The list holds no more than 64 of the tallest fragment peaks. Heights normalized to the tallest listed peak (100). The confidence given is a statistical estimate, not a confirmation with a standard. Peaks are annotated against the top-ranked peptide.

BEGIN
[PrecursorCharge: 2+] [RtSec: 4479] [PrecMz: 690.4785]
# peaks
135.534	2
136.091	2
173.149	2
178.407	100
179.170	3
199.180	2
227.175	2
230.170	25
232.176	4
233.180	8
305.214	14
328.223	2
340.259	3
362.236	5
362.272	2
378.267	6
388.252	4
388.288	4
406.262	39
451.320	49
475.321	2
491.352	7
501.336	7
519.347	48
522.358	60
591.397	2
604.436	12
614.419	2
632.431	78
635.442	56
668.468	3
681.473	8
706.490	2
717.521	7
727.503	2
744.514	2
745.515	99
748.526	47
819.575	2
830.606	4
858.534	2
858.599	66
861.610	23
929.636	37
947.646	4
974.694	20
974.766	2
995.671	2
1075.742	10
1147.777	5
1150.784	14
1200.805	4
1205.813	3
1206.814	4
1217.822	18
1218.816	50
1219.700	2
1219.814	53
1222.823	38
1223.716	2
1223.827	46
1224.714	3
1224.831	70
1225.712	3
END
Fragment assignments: y1 451.320, y2 522.358, y3 635.442, y4 748.526, y5 861.610, y6 974.694, b1 406.262, b2 519.347, b3 632.431, b4 745.515, b5 858.599, b6 929.636, b2-H2O 501.336, b3-H2O 614.419, b4-H2O 727.503, a1 378.267, a2 491.352, a3 604.436, a4 717.521, a5 830.606, parent-H2O^2 681.473, int. LL-CO 199.180, int. LL 227.175, int. LLL 340.259, cleaved tag 305.214
Assignment: [+304.2071]-TLLLLAK[+304.2071] [99%]
Formula: C53[13C]14H120N10[15N]4O15 | Monoisotopic mass: 1378.9409 Da | Mass error: +1.1 ppm | Bond coverage: 6 of 6 | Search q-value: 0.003 | Neutral mass: 1378.942 Da | Order taken from the database: none

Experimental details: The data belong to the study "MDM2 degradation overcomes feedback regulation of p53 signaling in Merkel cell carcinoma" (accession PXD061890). This one is from Homo sapiens. The digestion used trypsin. Fragment spectra were generated by HCD and measured on Orbitrap Fusion Lumos.